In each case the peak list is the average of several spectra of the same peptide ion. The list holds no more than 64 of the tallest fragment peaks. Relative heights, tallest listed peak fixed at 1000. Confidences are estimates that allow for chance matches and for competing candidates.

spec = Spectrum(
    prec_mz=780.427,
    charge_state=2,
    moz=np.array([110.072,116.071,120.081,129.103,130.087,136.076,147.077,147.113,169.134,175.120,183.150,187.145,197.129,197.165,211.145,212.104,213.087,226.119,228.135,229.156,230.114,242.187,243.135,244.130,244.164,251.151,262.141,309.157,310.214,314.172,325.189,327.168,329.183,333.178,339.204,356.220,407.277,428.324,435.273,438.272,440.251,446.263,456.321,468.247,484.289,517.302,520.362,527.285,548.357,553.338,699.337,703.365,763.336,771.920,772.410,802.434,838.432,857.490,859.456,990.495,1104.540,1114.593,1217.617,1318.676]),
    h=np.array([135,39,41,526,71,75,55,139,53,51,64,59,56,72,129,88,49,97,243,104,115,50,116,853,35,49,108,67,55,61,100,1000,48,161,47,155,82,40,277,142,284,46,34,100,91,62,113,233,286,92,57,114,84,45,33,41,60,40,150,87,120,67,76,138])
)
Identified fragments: 147.11 (y1+ +K); 262.14 (y2+ +D); 333.18 (y3+ +A); 446.26 (y4+ +I); 517.30 (y5+ +A); 703.37 (y7+ +GE); 802.43 (y8+ +V); 859.46 (y9+ +G); 990.50 (y10+ +M); 1104.54 (y11+ +N); 1217.62 (y12+ +L); 1318.68 (y13+ +T); 242.19 (b2+ +KI); 456.32 (b4+ +TL); 857.49 (b8+); 1114.59 (b11+ +GEA); 129.10 (y1-H2O+); 130.09 (y1-NH3+); 244.13 (y2-H2O+); 553.34 (b5-NH3+); 428.32 (a4+); 771.92 (precursor-NH3++); 314.17 (int EAI); 329.18 (int TLN); 772.41 (precursor-NH3++ isotope)
Best hit: KITLNMGVGEAIADK (confident, 99%)
PTMs: none; Molecular formula: C67H118N18O22S; Calculated monoisotopic mass: 1558.8389 Da; Intensity explained: 39%; Bond coverage: 12 of 14; Protein: Large ribosomal subunit protein uL5 (rplE, P62399); Residues: 33-47; Taxon: Escherichia coli; Residues the ladder does not order: K1-I2, G9-E10

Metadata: In terms of species, the sample is from Escherichia coli. Fragmentation by HCD.